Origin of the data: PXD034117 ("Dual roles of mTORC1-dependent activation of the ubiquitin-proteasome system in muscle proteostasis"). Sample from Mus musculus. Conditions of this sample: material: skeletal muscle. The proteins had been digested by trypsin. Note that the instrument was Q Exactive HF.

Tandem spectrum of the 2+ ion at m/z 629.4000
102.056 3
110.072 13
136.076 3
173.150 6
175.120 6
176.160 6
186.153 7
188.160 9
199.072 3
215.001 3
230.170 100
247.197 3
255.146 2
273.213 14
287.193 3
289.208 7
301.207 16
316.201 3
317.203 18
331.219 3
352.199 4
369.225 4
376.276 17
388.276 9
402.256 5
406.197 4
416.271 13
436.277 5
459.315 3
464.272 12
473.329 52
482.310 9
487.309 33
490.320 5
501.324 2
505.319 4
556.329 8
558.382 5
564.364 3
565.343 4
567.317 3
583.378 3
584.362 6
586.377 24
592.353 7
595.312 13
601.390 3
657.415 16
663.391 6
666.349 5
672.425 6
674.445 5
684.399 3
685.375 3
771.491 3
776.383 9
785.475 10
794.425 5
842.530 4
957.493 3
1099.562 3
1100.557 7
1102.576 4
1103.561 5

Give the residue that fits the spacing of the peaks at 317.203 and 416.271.
The residue mass of valine (V) is 99.068, which matches the gap of 99.068.

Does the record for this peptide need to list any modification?
Yes, the peptide bears a TMT 6/10/11-plex tag on the N-terminus and a TMT 6/10/11-plex tag on K8.

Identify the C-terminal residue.
Lysine, K.

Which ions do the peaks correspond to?
230.170 → intact tag
289.208 → a1
317.203 → b1
376.276 → y1
388.276 → a2
416.271 → b2
459.315 → a3
473.329 → y2
487.309 → b3
558.382 → a4
583.378 → y3-H2O
584.362 → y3-NH3
586.377 → b4
601.390 → y3
657.415 → b5
672.425 → y4
771.491 → y5
785.475 → b6
842.530 → y6

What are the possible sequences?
{"[TMT6plex]-SVAVAQPK[TMT6plex]": "confident, 99%"}